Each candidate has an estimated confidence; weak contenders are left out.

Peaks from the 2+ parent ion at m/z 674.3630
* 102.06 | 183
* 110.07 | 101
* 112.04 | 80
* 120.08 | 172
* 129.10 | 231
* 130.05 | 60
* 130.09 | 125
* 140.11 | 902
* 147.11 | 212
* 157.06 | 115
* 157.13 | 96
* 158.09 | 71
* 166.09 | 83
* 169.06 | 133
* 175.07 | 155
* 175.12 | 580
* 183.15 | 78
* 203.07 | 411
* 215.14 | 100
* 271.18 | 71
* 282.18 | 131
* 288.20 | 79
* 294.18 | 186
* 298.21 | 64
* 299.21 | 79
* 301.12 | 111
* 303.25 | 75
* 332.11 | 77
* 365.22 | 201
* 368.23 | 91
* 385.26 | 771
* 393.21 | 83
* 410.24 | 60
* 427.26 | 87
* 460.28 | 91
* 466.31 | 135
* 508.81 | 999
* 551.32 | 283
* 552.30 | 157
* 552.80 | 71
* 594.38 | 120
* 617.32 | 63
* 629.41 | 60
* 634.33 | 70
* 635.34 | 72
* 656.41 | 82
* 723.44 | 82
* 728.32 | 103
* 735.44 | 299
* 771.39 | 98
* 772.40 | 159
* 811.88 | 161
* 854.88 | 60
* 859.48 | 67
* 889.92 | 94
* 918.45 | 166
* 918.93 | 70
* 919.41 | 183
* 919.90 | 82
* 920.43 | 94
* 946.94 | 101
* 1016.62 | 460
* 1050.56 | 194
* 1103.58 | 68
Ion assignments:
m/z 102.06: imm E
m/z 120.08: imm F
m/z 129.10: y1-H2O
m/z 130.09: y1-NH3
m/z 147.11: y1
m/z 175.07: a2
m/z 203.07: b2
m/z 294.18: y2
m/z 332.11: b3
m/z 365.22: y3
m/z 460.28: y7^2
m/z 466.31: internal PK[+56.0262]K[+56.0262]
m/z 508.81: y8^2
m/z 551.32: y5
m/z 723.44: internal PK[+56.0262]K[+56.0262]SVA
m/z 735.44: y6
m/z 1016.62: y8
Proposed peptide: SDEPK[+56.0262]K[+56.0262]SVAFK
Confidence: 0.90
Mods: propionylation on K5 and propionylation on K6 | Intensity explained: 40% | Bond coverage: 8 of 10 | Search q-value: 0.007 | Source protein: Histone H1.0 (H1-0, P07305) | Order not shown by the fragments: S1-D2, S7-V8

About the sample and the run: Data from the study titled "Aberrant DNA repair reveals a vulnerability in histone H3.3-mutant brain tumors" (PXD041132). This sample is of Homo sapiens origin. The sample: strain: U2OS; material: cells (histone gel bands from total extract). Protein digestion was performed with trypsin. Spectra were recorded on Q Exactive HF using HCD fragmentation.